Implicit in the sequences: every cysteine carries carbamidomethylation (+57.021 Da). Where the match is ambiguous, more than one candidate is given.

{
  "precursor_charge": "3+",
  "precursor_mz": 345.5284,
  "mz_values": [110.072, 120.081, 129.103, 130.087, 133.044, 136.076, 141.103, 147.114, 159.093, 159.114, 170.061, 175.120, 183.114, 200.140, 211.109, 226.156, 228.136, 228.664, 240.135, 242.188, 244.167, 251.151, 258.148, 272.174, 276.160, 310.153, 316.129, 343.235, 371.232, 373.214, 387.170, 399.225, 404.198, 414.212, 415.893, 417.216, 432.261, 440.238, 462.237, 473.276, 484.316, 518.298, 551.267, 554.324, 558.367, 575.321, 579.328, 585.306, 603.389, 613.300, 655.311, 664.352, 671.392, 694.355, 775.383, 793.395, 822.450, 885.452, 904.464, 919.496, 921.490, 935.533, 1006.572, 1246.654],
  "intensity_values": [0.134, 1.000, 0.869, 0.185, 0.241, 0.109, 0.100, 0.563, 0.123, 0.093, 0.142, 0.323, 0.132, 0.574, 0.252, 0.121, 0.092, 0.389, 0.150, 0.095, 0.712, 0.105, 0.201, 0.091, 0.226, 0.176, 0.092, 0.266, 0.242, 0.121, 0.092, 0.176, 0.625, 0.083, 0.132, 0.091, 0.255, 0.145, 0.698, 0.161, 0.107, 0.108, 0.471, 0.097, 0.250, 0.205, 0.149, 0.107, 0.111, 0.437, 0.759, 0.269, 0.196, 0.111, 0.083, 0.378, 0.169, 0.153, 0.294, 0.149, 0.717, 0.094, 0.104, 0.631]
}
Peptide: IKEIFCPK, 0.99
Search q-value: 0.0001
Source protein: DNA (cytosine-5)-methyltransferase 1 (DNMT1, P26358)
Species: Homo sapiens
Measured neutral mass: 1033.563 Da
Ions assigned:
120.08 immonium F
129.10 y1-H2O
130.09 y1-NH3
133.04 immonium C(cam)
147.11 y1
226.16 y2-H2O
242.19 b2
244.17 y2
343.24 a3
371.23 b3
387.17 y3-NH3
404.20 y3
484.32 b4
518.30 KEIF internal
551.27 y4
664.35 y5
775.38 y6-H2O
793.40 y6
904.46 y7-NH3
921.49 y7

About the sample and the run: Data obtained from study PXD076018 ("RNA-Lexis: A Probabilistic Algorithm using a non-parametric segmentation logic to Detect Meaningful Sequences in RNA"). The specimen is from Homo sapiens. Peptides were produced with trypsin as the protease. Instrument for these spectra: Orbitrap Exploris 480. These are deconvoluted peaks, so an ion of higher charge, the precursor included, can appear at its 1+ m/z.